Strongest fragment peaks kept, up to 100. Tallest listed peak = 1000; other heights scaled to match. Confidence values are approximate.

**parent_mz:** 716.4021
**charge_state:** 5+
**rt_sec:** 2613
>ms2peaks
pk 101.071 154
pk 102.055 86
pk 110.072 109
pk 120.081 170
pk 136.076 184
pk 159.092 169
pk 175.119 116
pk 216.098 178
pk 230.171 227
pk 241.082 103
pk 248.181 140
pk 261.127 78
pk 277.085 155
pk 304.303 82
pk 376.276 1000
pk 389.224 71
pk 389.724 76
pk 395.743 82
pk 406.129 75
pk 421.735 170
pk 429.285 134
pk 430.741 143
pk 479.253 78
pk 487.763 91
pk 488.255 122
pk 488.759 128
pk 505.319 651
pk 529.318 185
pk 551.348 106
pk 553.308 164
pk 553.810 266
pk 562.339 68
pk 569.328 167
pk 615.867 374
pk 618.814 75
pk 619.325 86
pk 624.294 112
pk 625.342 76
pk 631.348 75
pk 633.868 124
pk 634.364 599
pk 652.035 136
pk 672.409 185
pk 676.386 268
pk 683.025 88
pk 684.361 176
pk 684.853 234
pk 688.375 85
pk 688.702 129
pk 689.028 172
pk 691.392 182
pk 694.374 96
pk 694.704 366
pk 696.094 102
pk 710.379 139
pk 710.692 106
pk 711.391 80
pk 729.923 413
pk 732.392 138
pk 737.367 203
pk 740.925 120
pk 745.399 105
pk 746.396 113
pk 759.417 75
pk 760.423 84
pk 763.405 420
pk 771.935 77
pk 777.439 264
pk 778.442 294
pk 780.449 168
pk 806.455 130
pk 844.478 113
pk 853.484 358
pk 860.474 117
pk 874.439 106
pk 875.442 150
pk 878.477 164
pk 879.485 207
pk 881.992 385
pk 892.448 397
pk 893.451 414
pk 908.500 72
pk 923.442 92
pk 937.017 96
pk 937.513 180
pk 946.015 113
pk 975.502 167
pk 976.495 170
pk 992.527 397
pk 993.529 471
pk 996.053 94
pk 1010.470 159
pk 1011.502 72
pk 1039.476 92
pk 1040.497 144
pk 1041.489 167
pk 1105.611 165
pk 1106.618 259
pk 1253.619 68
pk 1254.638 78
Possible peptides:
1. [TMT6plex]-K[TMT6plex]VGNPFELDTQQGPQVDK[TMT6plex]EQFEK[TMT6plex] (99%)
Mods: a TMT 6/10/11-plex tag on the N-terminus, a TMT 6/10/11-plex tag on K1, a TMT 6/10/11-plex tag on K18 and a TMT 6/10/11-plex tag on K23; Chemical formula: C149[13C]16H261N35[15N]4O48; Monoisotopic mass: 3576.9599 Da; Precursor error: +4.0 ppm; Share of listed intensity explained: 31%; Bonds covered: 13 of 22; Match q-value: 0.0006; From protein: Aldehyde dehydrogenase X, mitochondrial (Aldh1b1, Q66HF8); Location: 349-371; Stretches of unproven order: K1-N4, P5-F6, T10-Q11, P14-Q15, D17-E19, Q20-F21
What each peak is: 101.071 [Imm-Q]; 102.055 [Imm-E]; 120.081 [Imm-F]; 230.171 [tag ion]; 376.276 [y1]; 429.285 [b4++]; 505.319 [y2]; 551.348 [b6++]; 569.328 [y10+++]; 615.867 [b7++]; 672.409 [b8++]; 691.392 [y7++]; 729.923 [b9++]; 740.925 [y8++]; 771.935 [b10-NH3++]; 780.449 [y4]; 844.478 [b11++]; 853.484 [y10++]; 881.992 [y11++]; 908.500 [b12++]; 937.017 [b13++]; 937.513 [y12-NH3++]; 946.015 [y12++]

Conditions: The biological source of the sample is Rattus norvegicus. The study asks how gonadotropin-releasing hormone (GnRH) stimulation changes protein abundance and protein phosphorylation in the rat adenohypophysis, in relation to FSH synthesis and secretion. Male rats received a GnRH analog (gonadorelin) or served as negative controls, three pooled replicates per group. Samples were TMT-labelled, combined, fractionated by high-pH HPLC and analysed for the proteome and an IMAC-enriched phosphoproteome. Proteolysis: trypsin. The spectra come from Q Exactive HF, and fragmentation was by HCD.